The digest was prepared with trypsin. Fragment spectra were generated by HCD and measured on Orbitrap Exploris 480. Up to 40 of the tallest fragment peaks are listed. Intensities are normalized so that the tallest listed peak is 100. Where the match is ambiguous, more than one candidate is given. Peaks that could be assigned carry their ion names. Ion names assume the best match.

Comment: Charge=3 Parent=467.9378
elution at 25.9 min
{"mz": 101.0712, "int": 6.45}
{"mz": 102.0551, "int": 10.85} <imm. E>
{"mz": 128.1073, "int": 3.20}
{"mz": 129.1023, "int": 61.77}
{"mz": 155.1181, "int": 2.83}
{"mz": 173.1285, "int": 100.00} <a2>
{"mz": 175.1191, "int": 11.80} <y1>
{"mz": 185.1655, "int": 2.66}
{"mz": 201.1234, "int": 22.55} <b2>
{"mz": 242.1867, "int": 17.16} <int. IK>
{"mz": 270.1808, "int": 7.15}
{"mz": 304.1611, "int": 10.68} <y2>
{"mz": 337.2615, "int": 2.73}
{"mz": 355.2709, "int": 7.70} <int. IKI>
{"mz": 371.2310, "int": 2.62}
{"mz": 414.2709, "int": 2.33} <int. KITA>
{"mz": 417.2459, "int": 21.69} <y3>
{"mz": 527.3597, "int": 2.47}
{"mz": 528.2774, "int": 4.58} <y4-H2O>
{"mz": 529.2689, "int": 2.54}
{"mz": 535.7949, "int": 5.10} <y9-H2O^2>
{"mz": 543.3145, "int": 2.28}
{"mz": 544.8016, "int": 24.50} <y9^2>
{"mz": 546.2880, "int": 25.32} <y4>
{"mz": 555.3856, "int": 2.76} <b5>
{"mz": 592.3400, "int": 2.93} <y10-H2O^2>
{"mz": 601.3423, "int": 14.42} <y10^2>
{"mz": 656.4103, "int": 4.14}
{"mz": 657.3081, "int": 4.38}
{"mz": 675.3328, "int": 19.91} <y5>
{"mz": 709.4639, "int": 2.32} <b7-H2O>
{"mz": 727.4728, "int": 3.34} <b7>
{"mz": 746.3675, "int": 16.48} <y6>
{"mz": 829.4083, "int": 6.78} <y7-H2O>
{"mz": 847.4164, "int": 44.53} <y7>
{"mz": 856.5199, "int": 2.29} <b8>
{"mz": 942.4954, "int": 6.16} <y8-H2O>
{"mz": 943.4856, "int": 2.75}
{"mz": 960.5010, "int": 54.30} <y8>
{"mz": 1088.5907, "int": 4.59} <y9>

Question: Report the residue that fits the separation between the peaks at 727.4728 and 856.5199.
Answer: Gap 129.0471: glutamate (E), residue mass 129.0426.

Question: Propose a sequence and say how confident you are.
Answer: TVIKITAEELER [0.99]

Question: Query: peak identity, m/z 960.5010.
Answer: m/z 960.5010 represents y8, namely the last 8 residues (ITAEELER), charge 1+.

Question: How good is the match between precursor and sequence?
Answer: m/z (calc) = 467.9364; error = +2.9 ppm.

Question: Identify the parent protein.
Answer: TonB-dependent receptor plug (Celly_0153, F0RGG3, Cellulophaga lytica), residues 52 to 63.